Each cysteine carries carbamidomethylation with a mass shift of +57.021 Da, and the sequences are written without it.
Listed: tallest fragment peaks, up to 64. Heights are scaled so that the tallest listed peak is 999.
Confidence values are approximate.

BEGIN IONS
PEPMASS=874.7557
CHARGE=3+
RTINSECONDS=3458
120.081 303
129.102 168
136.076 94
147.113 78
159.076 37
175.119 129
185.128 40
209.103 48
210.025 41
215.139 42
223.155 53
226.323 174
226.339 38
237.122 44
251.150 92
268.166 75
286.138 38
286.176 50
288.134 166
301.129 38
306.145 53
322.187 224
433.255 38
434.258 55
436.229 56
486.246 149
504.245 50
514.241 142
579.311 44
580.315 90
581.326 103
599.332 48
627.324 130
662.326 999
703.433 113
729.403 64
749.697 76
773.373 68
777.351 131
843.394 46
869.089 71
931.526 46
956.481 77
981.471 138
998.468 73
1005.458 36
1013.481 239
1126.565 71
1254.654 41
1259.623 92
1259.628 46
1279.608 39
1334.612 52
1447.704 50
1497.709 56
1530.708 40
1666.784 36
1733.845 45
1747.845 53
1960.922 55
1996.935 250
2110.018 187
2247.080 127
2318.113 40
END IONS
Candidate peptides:
  GTFAHLSELHCDKLHVDPENFR, probability 99%
Chemical formula: C115H172N34O35S; Monoisotopic mass: 2621.2445 Da; Share of listed intensity explained: 53%; Neutral mass: 2621.245 Da; Stretches of unproven order: G1-T2, A4-H5, S7-E8, H10-D12, H15-V16, P18-E19
Matched peaks: 662.326 = y5, 120.081 = Imm-F, 1013.481 = y8, 322.187 = y2, 288.134 = b3-H2O, 486.246 = a5, 514.241 = b5, 777.351 = y6, 627.324 = b6, 175.119 = y1, 251.150 = internal HL, 956.481 = b9, 998.468 = y16++, 1126.565 = y9, 436.229 = y3, 1960.922 = b17, 223.155 = internal HL-CO, 306.145 = b3, 599.332 = a6, 209.103 = internal AH, 843.394 = b8, 1254.654 = y10, 159.076 = b2, 1666.784 = y13

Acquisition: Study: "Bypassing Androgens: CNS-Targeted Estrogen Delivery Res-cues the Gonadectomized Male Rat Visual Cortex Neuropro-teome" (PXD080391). Species: Rattus norvegicus. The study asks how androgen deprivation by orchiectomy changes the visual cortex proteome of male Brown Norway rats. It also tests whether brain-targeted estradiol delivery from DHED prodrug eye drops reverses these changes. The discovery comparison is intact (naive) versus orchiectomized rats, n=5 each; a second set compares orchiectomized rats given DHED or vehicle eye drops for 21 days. The sample: strain: Brown Norway; material: visual cortex; treatment: orchiectomy. The protein sample was treated with trypsin for digestion. Data were collected on Orbitrap Exploris 480.